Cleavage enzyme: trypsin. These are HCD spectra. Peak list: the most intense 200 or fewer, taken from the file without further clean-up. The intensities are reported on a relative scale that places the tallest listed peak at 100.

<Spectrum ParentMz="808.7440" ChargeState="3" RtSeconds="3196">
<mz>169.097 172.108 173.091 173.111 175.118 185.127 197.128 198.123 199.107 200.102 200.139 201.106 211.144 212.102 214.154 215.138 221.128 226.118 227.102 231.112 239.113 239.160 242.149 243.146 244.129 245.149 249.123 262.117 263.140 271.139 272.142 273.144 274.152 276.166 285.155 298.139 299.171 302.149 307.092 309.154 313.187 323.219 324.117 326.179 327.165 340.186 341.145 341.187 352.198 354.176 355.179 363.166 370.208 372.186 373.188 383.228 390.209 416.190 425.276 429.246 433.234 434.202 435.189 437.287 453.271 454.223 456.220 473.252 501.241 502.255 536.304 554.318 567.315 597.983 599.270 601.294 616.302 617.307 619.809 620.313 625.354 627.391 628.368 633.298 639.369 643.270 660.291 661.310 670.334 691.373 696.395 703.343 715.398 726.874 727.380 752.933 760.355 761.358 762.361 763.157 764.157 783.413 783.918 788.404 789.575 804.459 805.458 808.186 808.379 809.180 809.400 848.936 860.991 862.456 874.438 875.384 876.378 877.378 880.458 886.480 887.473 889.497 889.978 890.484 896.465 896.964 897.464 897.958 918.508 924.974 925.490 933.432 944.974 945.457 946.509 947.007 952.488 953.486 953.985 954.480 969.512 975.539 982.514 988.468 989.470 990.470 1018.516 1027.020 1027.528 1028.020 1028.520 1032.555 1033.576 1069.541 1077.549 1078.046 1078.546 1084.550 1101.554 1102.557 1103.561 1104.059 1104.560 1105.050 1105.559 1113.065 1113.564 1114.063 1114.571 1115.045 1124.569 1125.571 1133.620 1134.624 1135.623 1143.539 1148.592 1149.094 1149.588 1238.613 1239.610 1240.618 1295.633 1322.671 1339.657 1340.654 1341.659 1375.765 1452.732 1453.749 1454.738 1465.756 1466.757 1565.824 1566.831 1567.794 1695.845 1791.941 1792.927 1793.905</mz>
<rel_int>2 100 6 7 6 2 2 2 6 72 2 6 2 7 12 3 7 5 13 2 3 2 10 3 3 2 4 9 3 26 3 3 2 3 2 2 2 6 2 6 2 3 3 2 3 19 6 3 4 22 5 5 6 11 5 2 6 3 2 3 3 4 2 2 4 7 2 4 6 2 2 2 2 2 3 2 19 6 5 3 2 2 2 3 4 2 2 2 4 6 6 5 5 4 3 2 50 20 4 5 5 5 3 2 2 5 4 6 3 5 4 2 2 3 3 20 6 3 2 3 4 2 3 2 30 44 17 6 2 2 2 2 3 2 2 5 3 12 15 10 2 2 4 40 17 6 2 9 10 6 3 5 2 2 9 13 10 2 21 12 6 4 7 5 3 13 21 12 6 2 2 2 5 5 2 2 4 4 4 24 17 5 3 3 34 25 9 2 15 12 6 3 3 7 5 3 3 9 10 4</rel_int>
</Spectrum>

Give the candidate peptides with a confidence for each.
#1 (+57.02)-AAATFNPELITHILDGSPENTR | 0.85

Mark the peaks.
172.108 (a(2)) | 173.091 (internal AT) | 173.111 (a(2) isotope) | 175.118 (y(1)) | 197.128 (internal IT-H2O) | 199.107 (internal PE-CO) | 200.102 (b(2)) | 201.106 (b(2) isotope) | 212.102 (internal NP) | 215.138 (internal IT) | 221.128 (internal TF-CO) | 226.118 (internal AAT-H2O) | 227.102 (internal PE) | 231.112 (internal TF-H2O) | 239.113 (internal TH) | 243.146 (a(3)) | 244.129 (internal AAT) | 249.123 (internal TF) | 262.117 (internal FN) | 271.139 (b(3)) | 272.142 (b(3) isotope) | 276.166 (y(2)) | 340.186 (internal PEL) | 341.145 (internal NPE) | 341.187 (internal PEL isotope) | 352.198 (internal ITH) | 354.176 (b(4)-H2O) | 355.179 (b(4)-H2O isotope) | 363.166 (internal TFN) | 372.186 (b(4)) | 373.188 (b(4) isotope) | 390.209 (y(3)) | 434.202 (internal ATFN) | 453.271 (internal PELI) | 501.241 (b(5)-H2O) | 554.318 (internal PELIT) | 599.270 (y(5)-NH3) | 616.302 (y(5)) | 617.307 (y(5) isotope) | 619.809 (y(11)^2) | 620.313 (y(11)^2 isotope) | 633.298 (b(6)) | 670.334 (y(12)^2) | 691.373 (internal PELITH) | 703.343 (y(6)) | 726.874 (y(13)^2) | 727.380 (y(13)^2 isotope) | 760.355 (y(7)) | 761.358 (y(7) isotope) | 762.361 (y(7) 2nd isotope) | 783.413 (y(14)^2) | 783.918 (y(14)^2 isotope) | 875.384 (y(8)) | 896.465 (y(16)^2) | 896.964 (y(16)^2 isotope) | 897.464 (y(16)^2 2nd isotope) | 897.958 (y(16)^2 3rd isotope) | 944.974 (b(18)-NH3^2) | 953.486 (b(18)^2) | 953.985 (b(18)^2 isotope) | 954.480 (b(18)^2 2nd isotope) | 988.468 (y(9)) | 989.470 (y(9) isotope) | 990.470 (y(9) 2nd isotope) | 1018.516 (y(18)-NH3^2) | 1027.020 (y(18)^2) | 1027.528 (y(18)^2 isotope) | 1077.549 (y(19)^2) | 1078.046 (y(19)^2 isotope) | 1078.546 (y(19)^2 2nd isotope) | 1101.554 (y(10)) | 1102.557 (y(10) isotope) | 1103.561 (y(10) 2nd isotope) | 1104.560 (y(20)-NH3^2) | 1113.065 (y(20)^2) | 1113.564 (y(20)^2 isotope) | 1114.063 (y(20)^2 2nd isotope) | 1114.571 (y(20)^2 3rd isotope) | 1148.592 (y(21)^2) | 1149.094 (y(21)^2 isotope) | 1149.588 (y(21)^2 2nd isotope) | 1238.613 (y(11)) | 1239.610 (y(11) isotope) | 1240.618 (y(11) 2nd isotope) | 1339.657 (y(12)) | 1340.654 (y(12) isotope) | 1341.659 (y(12) 2nd isotope) | 1452.732 (y(13)) | 1565.824 (y(14)) | 1566.831 (y(14) isotope) | 1791.941 (y(16))

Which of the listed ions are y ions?
y1, y2, y3, y5, y6, y7, y8, y9, y10, y11, y12, y13, y14, y16, y18, y19, y20 and y21.